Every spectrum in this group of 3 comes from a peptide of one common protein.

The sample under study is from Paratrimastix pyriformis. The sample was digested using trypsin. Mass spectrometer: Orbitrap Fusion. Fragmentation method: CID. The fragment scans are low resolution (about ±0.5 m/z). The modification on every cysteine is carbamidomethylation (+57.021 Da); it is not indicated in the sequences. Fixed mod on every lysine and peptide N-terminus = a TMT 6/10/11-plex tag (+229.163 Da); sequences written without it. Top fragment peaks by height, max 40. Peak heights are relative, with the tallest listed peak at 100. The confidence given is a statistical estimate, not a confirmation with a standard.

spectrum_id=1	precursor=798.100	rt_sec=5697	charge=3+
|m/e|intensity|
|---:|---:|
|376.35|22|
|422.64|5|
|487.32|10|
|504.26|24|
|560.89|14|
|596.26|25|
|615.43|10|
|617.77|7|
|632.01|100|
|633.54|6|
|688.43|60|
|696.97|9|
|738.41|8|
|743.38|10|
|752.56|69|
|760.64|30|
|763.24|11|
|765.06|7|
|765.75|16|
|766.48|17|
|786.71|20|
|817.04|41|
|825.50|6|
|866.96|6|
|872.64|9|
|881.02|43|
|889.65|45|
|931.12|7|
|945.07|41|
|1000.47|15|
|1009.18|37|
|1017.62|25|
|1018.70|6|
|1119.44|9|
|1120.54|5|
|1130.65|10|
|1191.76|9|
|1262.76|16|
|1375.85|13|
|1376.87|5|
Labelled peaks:
ion	m/z
y1 +K	376.35
y2 +Q	504.26
y4 +QQ	760.64
y5 +E	889.65
y6 +Q	1017.62
y7 +L	1130.65
b5++	422.64
b7++ +LY	560.89
b8 +A	1191.76
b8++	596.26
b9 +A	1262.76
b9++	632.01
b10 +L	1375.85
b10++	688.43
b11++ +Q	752.56
b12++ +E	817.04
b13++ +Q	881.02
b14++ +Q	945.07
b15++ +Q	1009.18
y3-NH3	615.43
a2 or y2-NH3	487.32
b11-H2O++ or y4-NH3	743.38
y6 isotope	1018.70
b10 isotope	1376.87
Possible sequences:
  ERAEELYAALQEQQQK - 99%

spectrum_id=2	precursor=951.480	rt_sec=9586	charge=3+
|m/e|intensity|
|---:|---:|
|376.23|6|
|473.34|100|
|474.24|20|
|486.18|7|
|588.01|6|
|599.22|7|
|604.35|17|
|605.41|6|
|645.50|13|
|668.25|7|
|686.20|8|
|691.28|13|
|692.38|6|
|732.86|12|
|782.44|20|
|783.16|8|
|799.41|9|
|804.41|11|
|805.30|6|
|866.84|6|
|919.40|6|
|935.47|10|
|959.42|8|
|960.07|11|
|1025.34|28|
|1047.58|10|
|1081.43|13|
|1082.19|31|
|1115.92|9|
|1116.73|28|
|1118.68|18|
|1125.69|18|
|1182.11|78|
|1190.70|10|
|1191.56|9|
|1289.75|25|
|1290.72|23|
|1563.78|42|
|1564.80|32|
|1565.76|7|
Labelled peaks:
ion	m/z
y1 +K	376.23
y2 +P	473.34
y3 +M	604.35
y4 +S	691.28
y5 +L	804.41
y6 +M	935.47
y9 +PAW	1289.75
y9++	645.50
b7	919.40
b8 +Q	1047.58
b9 +A	1118.68
b11++ +GC	668.25
b12++ +E	732.86
b13 +V	1563.78
b13++	782.44
b15++ +PA	866.84
b16++ +W	959.42
b17++ +M	1025.34
b18++ +L	1081.43
b20++ +SM	1190.70
y2 isotope	474.24
y3 isotope	605.41
y4 isotope	692.38
y5 isotope	805.30
y9 isotope	1290.72
b13 isotope	1564.80
Possible sequences:
  SIASAMEQAGCEVPAWMLSMPK - 99%

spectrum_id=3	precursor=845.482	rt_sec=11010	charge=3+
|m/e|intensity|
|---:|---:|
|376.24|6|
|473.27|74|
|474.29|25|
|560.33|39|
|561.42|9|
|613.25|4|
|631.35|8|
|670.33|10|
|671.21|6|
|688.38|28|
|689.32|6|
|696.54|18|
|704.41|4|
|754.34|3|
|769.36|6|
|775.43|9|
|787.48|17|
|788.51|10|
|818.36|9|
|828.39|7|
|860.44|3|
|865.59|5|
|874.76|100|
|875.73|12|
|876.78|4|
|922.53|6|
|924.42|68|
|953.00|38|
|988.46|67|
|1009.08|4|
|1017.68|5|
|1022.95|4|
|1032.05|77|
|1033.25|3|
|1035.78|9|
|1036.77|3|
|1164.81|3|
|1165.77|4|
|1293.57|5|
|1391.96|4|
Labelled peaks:
ion	m/z
y1 +K	376.24
y2 +P	473.27
y3 +S	560.33
y4 +A	631.35
y5 +G	688.38
y6 +V	787.48
b4	704.41
b5 +A	775.43
b6 +F	922.53
b7 +I	1035.78
b8 +E	1164.81
b10++ +QV	696.54
b11++ +D	754.34
b12++ +Q	818.36
b13++ +I	874.76
b14++ +V	924.42
b15++ +G	953.00
b16++ +A	988.46
b17++ +S	1032.05
y5-H2O	670.33
y6-H2O	769.36
b7-H2O	1017.68
b13-H2O++	865.59
y2 isotope	474.29
y3 isotope	561.42
y5 isotope	689.32
y6 isotope	788.51
b7 isotope	1036.77
Possible sequences:
  LFDVAFIEQVDQIVGASPK - 99%

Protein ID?
RNA helicase (PAPYR_12712, A0ABQ8U823).

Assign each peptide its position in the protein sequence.
LFDVAFIEQVDQIVGASPK (260-278), ERAEELYAALQEQQQK (360-375), SIASAMEQAGCEVPAWMLSMPK (507-528).

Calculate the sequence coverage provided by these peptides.
Sequence coverage is 8% (57 of 730 residues).